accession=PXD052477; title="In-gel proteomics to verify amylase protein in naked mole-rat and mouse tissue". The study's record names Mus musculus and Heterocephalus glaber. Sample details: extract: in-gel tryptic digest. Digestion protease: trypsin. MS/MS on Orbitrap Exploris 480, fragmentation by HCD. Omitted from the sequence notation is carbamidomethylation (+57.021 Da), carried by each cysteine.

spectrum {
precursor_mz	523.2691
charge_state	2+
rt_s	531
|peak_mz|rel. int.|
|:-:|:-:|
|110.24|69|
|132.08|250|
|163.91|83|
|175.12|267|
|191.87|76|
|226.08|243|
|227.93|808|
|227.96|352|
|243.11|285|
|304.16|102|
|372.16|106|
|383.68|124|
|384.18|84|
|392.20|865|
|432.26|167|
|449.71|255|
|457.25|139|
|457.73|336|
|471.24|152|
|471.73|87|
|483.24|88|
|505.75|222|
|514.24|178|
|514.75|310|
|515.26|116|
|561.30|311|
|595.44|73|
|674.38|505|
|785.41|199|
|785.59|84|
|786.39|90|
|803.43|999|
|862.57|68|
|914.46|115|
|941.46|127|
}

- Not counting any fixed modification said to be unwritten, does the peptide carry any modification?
  Negative.

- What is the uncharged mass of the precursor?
  It comes to 1044.524 Da, via (m/z − 1.00728) × 2.

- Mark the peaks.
  y1 at 175.12, y2 at 304.16, y3 at 432.26, y4 at 561.30, y5 at 674.38, y6 at 803.43, b2 at 243.11, b3 at 372.16, y6-H2O at 785.41, y6-NH3 at 786.39, y7-NH3 at 914.46, y7-H2O 2+ at 457.25, y7-NH3 2+ at 457.73, b2-NH3 at 226.08

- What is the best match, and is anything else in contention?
  #1 NQELEKER [0.99]

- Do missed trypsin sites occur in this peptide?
  It contains 1, located after K6.